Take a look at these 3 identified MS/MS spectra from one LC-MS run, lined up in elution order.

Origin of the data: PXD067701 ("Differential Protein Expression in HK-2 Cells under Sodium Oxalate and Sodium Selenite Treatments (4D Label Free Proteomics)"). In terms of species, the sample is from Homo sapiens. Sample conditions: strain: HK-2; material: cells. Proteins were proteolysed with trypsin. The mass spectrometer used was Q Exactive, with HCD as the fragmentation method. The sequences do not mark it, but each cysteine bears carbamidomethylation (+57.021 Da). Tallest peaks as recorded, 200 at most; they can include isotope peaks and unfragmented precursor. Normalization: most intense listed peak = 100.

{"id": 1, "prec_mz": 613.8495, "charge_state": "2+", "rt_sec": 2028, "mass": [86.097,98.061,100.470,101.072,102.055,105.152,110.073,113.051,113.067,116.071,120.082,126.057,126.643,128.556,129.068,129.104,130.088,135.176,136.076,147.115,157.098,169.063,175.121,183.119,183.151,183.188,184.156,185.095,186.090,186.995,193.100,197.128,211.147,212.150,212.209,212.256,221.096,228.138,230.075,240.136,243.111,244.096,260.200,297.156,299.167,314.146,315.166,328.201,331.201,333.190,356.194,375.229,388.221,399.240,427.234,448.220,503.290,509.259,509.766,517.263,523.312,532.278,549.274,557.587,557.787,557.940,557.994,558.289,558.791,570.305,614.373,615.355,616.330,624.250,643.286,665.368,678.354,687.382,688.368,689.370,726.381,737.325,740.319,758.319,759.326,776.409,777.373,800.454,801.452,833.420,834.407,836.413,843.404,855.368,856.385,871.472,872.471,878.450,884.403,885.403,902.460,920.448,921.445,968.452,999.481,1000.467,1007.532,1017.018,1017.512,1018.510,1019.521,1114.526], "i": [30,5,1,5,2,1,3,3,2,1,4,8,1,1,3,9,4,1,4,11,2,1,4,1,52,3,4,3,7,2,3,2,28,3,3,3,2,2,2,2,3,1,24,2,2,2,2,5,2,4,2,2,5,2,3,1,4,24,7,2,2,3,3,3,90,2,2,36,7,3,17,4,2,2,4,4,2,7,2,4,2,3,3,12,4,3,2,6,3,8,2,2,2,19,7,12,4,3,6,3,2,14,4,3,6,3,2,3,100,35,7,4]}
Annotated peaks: immonium L/I 86.097, a2 101.072, immonium E 102.055, b2 129.068, y1-H2O 129.104, y1-NH3 130.088, y1 147.115, b3 186.090, b4 243.111, a5 328.201, y3 331.201, b5 356.194, y4 388.221, a6 399.240, b6 427.234, y5 517.263, y6 616.330, y7 687.382, y8 800.454, y8 isotope 801.452, y9 871.472, y9 isotope 872.471
Best hit: GAGGLAIAVEGPSK (fairly high, 90%)
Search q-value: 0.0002; Taxon: Homo sapiens

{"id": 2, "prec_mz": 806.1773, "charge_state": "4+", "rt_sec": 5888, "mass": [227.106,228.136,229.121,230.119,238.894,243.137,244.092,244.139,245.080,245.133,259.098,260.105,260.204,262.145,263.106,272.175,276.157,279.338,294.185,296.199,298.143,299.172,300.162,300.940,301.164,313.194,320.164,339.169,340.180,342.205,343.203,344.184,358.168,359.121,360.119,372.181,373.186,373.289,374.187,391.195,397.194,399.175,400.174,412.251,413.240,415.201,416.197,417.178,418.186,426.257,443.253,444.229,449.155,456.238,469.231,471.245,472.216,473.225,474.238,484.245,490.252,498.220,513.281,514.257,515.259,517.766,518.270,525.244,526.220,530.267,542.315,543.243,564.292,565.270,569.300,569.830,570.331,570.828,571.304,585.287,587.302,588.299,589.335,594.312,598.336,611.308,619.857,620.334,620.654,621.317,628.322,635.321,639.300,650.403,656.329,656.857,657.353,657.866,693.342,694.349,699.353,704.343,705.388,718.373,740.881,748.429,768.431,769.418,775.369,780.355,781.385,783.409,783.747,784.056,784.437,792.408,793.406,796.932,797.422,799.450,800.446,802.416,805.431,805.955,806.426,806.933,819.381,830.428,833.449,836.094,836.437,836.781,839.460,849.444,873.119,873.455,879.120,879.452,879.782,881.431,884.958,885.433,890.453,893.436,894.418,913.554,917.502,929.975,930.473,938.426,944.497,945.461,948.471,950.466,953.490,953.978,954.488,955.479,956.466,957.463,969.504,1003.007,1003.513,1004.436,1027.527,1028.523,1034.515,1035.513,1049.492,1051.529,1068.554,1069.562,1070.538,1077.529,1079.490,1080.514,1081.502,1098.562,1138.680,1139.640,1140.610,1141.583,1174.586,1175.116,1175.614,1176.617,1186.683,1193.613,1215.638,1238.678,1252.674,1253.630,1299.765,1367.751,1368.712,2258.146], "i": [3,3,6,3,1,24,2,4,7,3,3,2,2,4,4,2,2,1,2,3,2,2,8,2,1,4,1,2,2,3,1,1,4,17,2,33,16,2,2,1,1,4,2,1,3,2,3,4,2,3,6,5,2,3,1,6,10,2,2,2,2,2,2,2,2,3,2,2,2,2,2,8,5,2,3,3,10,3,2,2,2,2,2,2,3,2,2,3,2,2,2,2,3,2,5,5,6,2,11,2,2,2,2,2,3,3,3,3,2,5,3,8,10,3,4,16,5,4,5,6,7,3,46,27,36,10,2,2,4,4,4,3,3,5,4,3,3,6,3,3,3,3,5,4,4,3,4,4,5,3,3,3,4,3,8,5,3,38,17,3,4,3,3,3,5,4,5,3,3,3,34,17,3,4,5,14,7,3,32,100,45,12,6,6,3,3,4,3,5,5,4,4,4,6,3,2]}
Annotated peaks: b2 245.133, y2 262.145, b4-H2O 456.238, b4 474.238, y10²⁺ 514.257, b6-NH3 699.353, b13-H2O²⁺ 718.373, y23³⁺ 783.409, y23³⁺ isotope 783.747, y8 833.449, y25³⁺ 836.094, y17²⁺ 849.444, y26³⁺ 879.120, y26³⁺ isotope 879.452, y26³⁺ 2nd isotope 879.782, y18²⁺ 884.958, y9 890.453, y19-H2O²⁺ 944.497, y19²⁺ 953.490, y20²⁺ 1003.007, y20²⁺ isotope 1003.513, y10 1027.527, y10 isotope 1028.523, b10 1070.538, y11 1098.562, y12-H2O 1193.613, y25²⁺ 1253.630
Best hit: LMQTLEGTPVFVHAGPFANIAHGNSSVLADK (fairly high, 90%)
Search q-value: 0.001; Taxon: Homo sapiens

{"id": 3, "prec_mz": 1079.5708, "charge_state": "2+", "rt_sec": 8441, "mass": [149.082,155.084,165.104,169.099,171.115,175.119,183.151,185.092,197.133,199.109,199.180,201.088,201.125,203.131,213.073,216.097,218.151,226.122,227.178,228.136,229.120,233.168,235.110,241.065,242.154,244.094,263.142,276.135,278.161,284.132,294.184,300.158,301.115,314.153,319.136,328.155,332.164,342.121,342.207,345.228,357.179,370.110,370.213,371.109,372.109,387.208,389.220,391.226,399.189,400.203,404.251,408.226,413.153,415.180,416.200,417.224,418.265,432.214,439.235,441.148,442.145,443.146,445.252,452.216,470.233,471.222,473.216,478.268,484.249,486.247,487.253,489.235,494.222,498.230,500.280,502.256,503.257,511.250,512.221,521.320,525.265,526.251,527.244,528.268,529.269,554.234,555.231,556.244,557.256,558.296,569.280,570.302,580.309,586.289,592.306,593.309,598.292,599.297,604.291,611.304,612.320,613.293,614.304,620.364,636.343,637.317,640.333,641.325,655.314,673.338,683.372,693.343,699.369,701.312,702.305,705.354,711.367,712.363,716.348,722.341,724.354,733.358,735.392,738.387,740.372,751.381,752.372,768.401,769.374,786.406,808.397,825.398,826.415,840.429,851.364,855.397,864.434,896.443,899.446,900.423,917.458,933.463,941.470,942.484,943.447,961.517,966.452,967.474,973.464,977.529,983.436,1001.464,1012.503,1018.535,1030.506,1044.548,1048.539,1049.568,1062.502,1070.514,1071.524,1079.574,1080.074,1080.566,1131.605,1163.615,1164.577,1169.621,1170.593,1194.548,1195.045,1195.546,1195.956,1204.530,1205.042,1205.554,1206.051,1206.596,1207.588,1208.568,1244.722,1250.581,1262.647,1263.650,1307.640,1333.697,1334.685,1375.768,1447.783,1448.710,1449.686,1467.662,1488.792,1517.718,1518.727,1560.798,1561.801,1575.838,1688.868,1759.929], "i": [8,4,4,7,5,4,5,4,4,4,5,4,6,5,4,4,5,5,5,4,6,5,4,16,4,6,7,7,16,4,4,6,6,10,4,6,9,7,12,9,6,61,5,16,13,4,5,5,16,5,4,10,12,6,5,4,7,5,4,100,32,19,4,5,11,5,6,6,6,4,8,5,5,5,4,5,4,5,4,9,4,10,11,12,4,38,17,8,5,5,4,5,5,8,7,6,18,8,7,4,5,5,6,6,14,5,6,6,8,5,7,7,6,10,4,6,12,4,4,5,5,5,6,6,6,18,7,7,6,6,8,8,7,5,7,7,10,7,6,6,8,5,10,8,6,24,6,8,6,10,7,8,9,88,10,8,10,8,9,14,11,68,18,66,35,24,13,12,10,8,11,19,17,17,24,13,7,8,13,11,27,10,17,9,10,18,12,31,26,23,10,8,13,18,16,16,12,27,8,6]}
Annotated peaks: b2 169.099, y2-NH3 201.125, y2 218.151, a3 242.154, b4 399.189, y4 418.265, b5-H2O 452.216, b5 470.233, b6 598.292, b6 isotope 599.297, y6 636.343, a7 683.372, b7-H2O 693.343, b7 711.367, y7-H2O 733.358, b8-NH3 808.397, b8 825.398, y8 864.434, b9 896.443, y9 977.529, y11 1163.615, y12 1262.647, y12 isotope 1263.650, y13 1333.697, y15 1560.798, y15 isotope 1561.801, y16 1688.868, y17 1759.929
Best hit: APTEAQLNAVDALIDSMSLAK (high, 99%)
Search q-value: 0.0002; Taxon: Homo sapiens